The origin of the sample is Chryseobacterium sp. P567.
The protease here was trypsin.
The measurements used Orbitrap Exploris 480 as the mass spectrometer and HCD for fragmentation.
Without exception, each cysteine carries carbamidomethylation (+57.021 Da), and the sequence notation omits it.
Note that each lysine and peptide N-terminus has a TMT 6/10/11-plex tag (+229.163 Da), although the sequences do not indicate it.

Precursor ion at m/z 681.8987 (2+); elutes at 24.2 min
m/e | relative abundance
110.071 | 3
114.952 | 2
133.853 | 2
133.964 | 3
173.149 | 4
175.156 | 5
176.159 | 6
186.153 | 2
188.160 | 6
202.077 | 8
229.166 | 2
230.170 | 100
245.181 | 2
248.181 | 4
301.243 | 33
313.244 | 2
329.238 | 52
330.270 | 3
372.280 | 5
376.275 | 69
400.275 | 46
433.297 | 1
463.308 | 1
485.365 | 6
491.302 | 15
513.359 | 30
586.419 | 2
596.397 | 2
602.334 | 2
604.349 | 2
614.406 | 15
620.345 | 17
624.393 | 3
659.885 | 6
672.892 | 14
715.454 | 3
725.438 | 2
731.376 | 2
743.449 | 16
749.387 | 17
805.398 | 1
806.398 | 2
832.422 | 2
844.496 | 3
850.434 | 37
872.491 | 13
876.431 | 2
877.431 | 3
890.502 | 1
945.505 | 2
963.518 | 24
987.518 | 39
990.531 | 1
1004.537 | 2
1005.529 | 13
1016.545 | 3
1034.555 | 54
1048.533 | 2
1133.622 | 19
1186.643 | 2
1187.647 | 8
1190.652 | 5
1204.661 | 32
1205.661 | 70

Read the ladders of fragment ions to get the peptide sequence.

The uncharged mass of the precursor at m/z 681.8987 (2+) is 1361.783 Da.

y series | from C-terminus | start H2O + H+ (19.018):
y1 376.275: +357.257 = K(+229.16)
y2 491.302: +115.027 = D
y3 620.345: +129.043 = E
y4 749.387: +129.042 = E
y5 850.434: +101.047 = T
y6 963.518: +113.084 = L/I
y7 1034.555: +71.037 = A
Remaining mass between the last y ion and MH+: 328.24 = V with the terminal +229.16

b series | from N-terminus | start H+ (1.007):
b1 329.238: +328.231 = V with the terminal +229.16
b2 400.275: +71.037 = A
b3 513.359: +113.084 = L/I
b4 614.406: +101.047 = T
b5 743.449: +129.043 = E
b6 872.491: +129.042 = E
b7 987.518: +115.027 = D
From the last b ion to the whole peptide (MH+ - H2O): 357.26 = K(+229.16)

The peptide matched here is VALTEEDK; its mass is calculated as 1361.781 Da. Caveat: nothing in these steps tells L from I.

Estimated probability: 0.99
Peak labels: 230.170: intact tag, 376.275: y1, 1034.555: y7, 329.238: b1, 400.275: b2, 987.518: b7, 850.434: y5, 301.243: a1, 513.359: b3, 963.518: y6, 620.345: y3, 749.387: y4, 743.449: b5, 491.302: y2, 614.406: b4, 672.892: precursor-H2O++, 872.491: b6, 485.365: a3, 372.280: a2, 844.496: a6, 715.454: a5, 1016.545: y7-H2O, 832.422: y5-H2O, 731.376: y4-H2O, 725.438: b5-H2O, 602.334: y3-H2O, 596.397: b4-H2O, 945.505: y6-H2O